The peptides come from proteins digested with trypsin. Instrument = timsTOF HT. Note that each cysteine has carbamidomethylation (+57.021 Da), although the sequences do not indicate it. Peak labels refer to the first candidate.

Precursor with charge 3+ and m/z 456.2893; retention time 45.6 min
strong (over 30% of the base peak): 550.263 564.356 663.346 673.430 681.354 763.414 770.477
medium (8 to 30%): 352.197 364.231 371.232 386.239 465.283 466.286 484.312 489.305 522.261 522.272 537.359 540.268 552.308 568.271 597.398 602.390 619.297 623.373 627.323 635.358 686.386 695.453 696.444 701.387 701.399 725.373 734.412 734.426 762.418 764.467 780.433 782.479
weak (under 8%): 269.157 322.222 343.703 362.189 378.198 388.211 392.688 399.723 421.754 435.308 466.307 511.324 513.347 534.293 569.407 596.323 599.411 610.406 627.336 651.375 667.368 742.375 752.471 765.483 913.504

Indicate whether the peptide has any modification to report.
None.

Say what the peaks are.
mz,ion
489.305,y4
602.390,y5
673.430,y6
770.477,y7
371.232,b3
484.312,b4
597.398,b5
765.483,b7
752.471,y7-H2O
466.307,b4-H2O
569.407,a5

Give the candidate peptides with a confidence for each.
KELILPALTQIK, good, 90%

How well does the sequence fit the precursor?
The theoretical m/z is 456.2938, which gives an error of -9.8 ppm.

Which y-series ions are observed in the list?
y4, y5, y6 and y7.

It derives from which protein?
TlpA family protein disulfide reductase (D1632_04710, A0A3M7LEG8), residues 124 to 135 (not unique: other genes encoding it, 1).